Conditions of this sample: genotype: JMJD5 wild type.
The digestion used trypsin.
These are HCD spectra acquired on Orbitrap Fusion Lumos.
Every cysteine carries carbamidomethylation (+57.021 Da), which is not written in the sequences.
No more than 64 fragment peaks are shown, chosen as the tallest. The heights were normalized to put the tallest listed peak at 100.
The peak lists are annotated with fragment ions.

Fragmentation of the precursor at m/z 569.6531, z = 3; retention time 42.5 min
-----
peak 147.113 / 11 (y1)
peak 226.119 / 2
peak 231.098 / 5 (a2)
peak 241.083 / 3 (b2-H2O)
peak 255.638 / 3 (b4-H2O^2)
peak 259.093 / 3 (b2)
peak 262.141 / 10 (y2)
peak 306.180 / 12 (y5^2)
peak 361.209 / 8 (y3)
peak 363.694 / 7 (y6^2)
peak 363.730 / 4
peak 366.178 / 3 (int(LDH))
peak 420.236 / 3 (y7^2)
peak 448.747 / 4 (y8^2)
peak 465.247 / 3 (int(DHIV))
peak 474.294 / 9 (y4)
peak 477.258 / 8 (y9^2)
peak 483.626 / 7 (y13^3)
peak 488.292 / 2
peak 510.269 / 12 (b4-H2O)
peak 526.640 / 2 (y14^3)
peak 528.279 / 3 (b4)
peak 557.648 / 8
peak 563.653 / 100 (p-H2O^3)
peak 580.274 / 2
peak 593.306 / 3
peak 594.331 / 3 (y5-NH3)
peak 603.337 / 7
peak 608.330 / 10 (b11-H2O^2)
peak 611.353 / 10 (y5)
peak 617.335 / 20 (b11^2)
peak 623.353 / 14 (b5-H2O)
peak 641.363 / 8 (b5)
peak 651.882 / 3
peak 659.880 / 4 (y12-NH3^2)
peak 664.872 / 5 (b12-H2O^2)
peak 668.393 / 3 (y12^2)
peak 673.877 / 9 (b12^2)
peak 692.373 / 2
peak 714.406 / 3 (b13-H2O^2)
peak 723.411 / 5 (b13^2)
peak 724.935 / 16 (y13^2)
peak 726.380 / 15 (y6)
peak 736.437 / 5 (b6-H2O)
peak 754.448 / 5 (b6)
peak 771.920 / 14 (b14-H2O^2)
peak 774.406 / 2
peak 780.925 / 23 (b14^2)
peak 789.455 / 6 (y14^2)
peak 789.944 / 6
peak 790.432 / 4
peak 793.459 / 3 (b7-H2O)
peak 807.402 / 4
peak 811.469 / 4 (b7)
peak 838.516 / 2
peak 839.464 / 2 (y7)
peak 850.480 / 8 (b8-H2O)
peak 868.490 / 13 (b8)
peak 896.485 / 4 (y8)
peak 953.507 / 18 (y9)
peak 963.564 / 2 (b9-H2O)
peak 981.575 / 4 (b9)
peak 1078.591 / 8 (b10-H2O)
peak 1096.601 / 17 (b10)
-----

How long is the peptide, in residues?
15 residues.

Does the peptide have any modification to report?
No, none to report.

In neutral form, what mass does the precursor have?
1705.937 Da, where the mass equals 3 times (m/z − 1.00728).

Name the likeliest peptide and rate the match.
EELRLLGGLDHIVDK (confident)